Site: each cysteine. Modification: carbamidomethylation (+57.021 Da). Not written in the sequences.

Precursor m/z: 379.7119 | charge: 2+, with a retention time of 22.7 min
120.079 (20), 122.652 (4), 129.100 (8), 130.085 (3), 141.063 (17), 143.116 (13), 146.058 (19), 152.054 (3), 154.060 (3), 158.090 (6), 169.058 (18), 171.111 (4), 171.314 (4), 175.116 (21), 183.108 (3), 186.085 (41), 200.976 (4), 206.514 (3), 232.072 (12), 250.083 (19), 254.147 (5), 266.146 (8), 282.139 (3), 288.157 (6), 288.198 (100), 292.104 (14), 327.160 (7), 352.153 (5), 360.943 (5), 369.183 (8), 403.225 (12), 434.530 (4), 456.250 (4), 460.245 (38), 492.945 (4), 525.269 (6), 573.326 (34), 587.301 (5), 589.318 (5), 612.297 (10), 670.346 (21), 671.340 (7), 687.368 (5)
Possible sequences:
#1 ANLGDLR, near certain
Modifications: none
Precursor error: +1.3 ppm
Intensity explained: 58%
Bond coverage: 6 of 6
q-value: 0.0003
Residues whose order the peaks leave open: none
Marked peaks: 143.116 is internal LG-CO; 158.090 is a2; 169.058 is b2-NH3; 171.111 is internal LG; 175.116 is y1; 186.085 is b2; 282.139 is b3-NH3; 288.198 is y2; 403.225 is y3; 460.245 is y4; 573.326 is y5; 670.346 is y6-NH3; 687.368 is y6

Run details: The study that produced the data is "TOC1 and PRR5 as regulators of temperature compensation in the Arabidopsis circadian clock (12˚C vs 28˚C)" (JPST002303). This one is from Arabidopsis thaliana. Cleaved with trypsin. Fragmentation by HCD; spectra measured on Orbitrap Exploris 480.